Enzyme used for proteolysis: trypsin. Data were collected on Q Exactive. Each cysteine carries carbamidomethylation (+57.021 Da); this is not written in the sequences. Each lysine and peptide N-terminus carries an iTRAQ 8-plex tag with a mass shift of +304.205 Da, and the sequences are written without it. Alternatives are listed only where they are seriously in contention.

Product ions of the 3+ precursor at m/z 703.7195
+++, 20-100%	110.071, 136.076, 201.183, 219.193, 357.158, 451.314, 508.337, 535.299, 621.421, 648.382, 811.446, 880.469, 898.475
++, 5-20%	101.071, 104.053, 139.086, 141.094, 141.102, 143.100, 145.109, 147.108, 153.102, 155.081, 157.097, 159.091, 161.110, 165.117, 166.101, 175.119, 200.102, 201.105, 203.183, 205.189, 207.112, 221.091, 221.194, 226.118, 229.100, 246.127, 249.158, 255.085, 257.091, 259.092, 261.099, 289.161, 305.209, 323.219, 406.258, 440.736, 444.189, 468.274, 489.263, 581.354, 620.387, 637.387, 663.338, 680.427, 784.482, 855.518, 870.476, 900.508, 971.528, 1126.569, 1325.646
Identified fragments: {"y1 +K": 451.31, "y2 +G": 508.34, "y3 +L": 621.42, "y4 +Y": 784.48, "y5 +A": 855.52, "b1 +T": 406.26, "b2 +E": 535.30, "b3 +L": 648.38, "b4 +Y": 811.45, "b5 +S": 898.48, "b7 +PM": 1126.57, "b5-H2O": 880.47, "a3": 620.39, "a5": 870.48, "internal QA": 200.10, "internal PM-CO": 201.11, "internal PM": 229.10, "internal PMQ": 357.16, "internal SPMQ": 444.19, "immonium Q": 101.07, "immonium M": 104.05, "immonium Y": 136.08, "intact tag": 305.21}
Suggested sequence: TELYSPMQAYLGK, very high
Modified residues: only the fixed ones | Chemical formula: C82[13C]14H153N21[15N]2O27S | Calculated mass: 2108.1437 Da | Precursor mass error: -3.3 ppm | Bonds covered: 11 of 12 | Protein match: Aminopeptidase (G8FZR0) | Protein positions: 698-710 | Neutral mass: 2108.137 Da | Order not fixed by the main ion series: P6-M7